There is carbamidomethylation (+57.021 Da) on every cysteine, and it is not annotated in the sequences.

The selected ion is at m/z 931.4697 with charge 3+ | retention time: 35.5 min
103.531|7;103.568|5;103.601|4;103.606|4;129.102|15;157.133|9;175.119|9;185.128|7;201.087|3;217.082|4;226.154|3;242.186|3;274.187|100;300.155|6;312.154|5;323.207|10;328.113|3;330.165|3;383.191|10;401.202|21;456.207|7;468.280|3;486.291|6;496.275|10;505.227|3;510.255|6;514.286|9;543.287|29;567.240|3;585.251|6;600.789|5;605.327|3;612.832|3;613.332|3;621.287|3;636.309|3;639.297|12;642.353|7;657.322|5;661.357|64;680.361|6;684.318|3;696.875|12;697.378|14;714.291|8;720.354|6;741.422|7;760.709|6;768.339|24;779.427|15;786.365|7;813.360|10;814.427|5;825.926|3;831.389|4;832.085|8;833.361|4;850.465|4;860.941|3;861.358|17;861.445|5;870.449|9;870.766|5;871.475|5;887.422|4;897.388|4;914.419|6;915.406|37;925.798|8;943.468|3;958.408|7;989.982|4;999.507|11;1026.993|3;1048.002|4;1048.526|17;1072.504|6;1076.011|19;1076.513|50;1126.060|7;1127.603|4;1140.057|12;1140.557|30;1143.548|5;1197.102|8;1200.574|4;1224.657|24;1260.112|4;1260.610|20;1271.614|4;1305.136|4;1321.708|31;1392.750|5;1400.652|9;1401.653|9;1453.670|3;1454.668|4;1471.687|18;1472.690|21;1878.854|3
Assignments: 175.119 y1 +R; 274.187 y2 +V; 543.287 y5 +PGD; 642.353 y6 +V; 741.422 y7 +V; 999.507 y9 +EE; 1127.603 y10 +K; 1224.657 y11 +P; 612.832 y11 2+; 1321.708 y12 +P; 661.357 y12 2+; 1392.750 y13 +A; 696.875 y13 2+; 860.941 y17 2+; 989.982 y19 2+ +EE; 1140.057 y22 2+ +KGD; 185.128 b2 +AL; 300.155 b3 +D; 401.202 b4 +T; 514.286 b5 +L; 814.427 b8 +KGD; 943.468 b9 +E; 1072.504 b10 +E; 1143.548 b11 +A; 1200.574 b12 +G; 600.789 b12 2+; 1271.614 b13 +A; 636.309 b13 2+; 1400.652 b14 +E; 1471.687 b15 +A; 1260.112 b25 2+; 383.191 b4-H2O; 496.275 b5-H2O; 1453.670 b15-H2O; 1454.668 b15-NH3; 157.133 a2; 486.291 a5; 925.798 precursor-NH3 3+; 201.087 int. EA; 217.082 int. DT; 226.154 int. PK; 242.186 int. LK; 312.154 int. LDT-H2O; 323.207 int. PPK; 330.165 int. LDT; 680.361 int. PPKEEV; 613.332 y11 2+ iso1; 697.378 y13 2+ iso1; 861.445 y17 2+ iso1; 1140.557 y22 2+ iso1; 1401.653 b14 iso1; 1472.690 b15 iso1
First choice: ALDTLKGDEEAGAEAPPKEEVVPGDVR
Certainty: 0.99
Mods: none | Error: -0.1 ppm | Share of listed intensity explained: 59% | Bond coverage: 20 of 26 | Protein match: Xin actin-binding repeat-containing protein 1 (XIRP1, Q702N8) | Residues: 353-379 | Observed mass: 2791.387 Da | Residues the ladder does not order: A1-L2, K6-D8, P23-D25

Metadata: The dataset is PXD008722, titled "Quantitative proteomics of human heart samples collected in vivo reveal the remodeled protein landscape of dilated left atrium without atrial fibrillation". The origin of the sample is Homo sapiens. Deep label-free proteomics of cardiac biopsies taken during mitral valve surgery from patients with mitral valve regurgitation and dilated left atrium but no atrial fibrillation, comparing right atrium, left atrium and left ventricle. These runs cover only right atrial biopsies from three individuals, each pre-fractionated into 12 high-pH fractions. Protease used: trypsin. Instrument: Q Exactive; fragmentation: HCD.